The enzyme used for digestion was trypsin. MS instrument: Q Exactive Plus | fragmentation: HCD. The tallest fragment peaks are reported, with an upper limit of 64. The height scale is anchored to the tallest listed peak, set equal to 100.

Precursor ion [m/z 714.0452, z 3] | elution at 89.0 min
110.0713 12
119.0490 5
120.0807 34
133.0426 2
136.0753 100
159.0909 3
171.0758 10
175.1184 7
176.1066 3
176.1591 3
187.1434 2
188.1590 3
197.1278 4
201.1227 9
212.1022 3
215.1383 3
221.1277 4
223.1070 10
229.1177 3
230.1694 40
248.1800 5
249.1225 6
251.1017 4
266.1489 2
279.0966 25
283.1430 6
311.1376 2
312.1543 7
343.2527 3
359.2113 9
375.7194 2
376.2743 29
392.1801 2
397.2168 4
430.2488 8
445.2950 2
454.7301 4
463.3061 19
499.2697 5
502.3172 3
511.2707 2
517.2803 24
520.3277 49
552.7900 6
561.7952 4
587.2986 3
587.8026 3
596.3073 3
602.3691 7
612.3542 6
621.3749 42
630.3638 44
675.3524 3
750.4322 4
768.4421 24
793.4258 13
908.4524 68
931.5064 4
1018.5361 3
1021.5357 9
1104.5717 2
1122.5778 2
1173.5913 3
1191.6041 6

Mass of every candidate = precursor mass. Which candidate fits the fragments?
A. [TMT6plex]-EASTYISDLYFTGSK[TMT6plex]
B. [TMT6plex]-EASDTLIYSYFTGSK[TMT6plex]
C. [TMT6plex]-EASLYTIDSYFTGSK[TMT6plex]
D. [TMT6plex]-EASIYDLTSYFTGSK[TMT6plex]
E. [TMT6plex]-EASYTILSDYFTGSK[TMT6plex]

Answer D: [TMT6plex]-EASIYDLTSYFTGSK[TMT6plex]. b and y ions that find a matching peak: 9 for A, 11 for B, 13 for C, 15 for D and 9 for E.

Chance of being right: 99%
Labelled peaks: 376.2743 (y1) | 463.3061 (y2) | 520.3277 (y3) | 621.3749 (y4) | 768.4421 (y5) | 931.5064 (y6) | 1018.5361 (y7) | 359.2113 (b1) | 430.2488 (b2) | 517.2803 (b3) | 630.3638 (b4) | 793.4258 (b5) | 908.4524 (b6) | 1021.5357 (b7) | 1122.5778 (b8) | 445.2950 (y2-H2O) | 502.3172 (y3-H2O) | 750.4322 (y5-H2O) | 375.7194 (y5-H2O²⁺) | 499.2697 (b3-H2O) | 612.3542 (b4-H2O) | 1104.5717 (b8-H2O) | 1191.6041 (b9-H2O) | 602.3691 (a4) | 187.1434 (int LT-CO) | 197.1278 (int LT-H2O) | 201.1227 (int SI) | 215.1383 (int LT) | 221.1277 (int FT-CO) | 223.1070 (int SY-CO) | 229.1177 (int DL) | 249.1225 (int FT) | 251.1017 (int SY) | 279.0966 (int YD) | 283.1430 (int YF-CO) | 311.1376 (int YF) | 392.1801 (int IYD) | 120.0807 (imm. F) | 136.0753 (imm. Y) | 230.1694 (cleaved tag)